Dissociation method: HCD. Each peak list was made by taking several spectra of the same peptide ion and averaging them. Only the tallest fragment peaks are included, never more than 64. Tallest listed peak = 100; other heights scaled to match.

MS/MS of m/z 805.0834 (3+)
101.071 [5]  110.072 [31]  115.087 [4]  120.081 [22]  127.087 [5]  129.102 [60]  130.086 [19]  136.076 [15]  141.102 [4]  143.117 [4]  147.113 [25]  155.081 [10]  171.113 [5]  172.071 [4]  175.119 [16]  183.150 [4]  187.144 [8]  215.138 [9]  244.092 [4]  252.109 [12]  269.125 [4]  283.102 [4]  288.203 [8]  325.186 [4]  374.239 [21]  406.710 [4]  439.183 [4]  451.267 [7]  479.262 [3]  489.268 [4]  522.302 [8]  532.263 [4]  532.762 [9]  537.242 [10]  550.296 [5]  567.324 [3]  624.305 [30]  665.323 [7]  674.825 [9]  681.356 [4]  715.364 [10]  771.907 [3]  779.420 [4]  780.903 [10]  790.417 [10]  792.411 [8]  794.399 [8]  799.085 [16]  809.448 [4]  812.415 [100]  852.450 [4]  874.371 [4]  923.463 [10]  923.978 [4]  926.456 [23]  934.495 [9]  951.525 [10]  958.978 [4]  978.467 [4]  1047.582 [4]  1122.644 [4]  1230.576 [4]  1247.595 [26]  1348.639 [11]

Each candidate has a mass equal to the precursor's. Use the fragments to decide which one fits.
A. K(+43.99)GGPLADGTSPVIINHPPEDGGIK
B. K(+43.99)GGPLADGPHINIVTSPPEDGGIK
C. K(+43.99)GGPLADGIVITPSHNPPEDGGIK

Option C: K(+43.99)GGPLADGIVITPSHNPPEDGGIK. Ion matches (b and y): 9 for A, 9 for B and 15 for C.

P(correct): 0.99
Assigned peaks:
110.072  immonium H
127.087  GP-CO internal
129.102  y1-H2O
130.086  y1-NH3
143.117  GI-CO internal
147.113  y1
155.081  GP internal
171.113  GI internal
187.144  IT-CO internal
215.138  IT internal
244.092  ADG internal
252.109  HN internal
269.125  b3-H2O
325.186  GGPL internal
374.239  y4
406.710  y8²⁺
439.183  PPED internal
479.262  b5-H2O
489.268  y5
532.263  y10²⁺
550.296  b6-H2O
624.305  y12²⁺
665.323  b7-H2O
674.825  y13²⁺
715.364  y7
771.907  y15-H2O²⁺
780.903  y15²⁺
792.411  b16-H2O²⁺
794.399  y8-H2O
799.085  precursor-H2O³⁺
812.415  y8
923.463  y18²⁺
923.978  y18²⁺ 13C
926.456  y9
934.495  b10-H2O
958.978  y19²⁺
1047.582  b11-H2O
1230.576  y12-NH3
1247.595  y12
1348.639  y13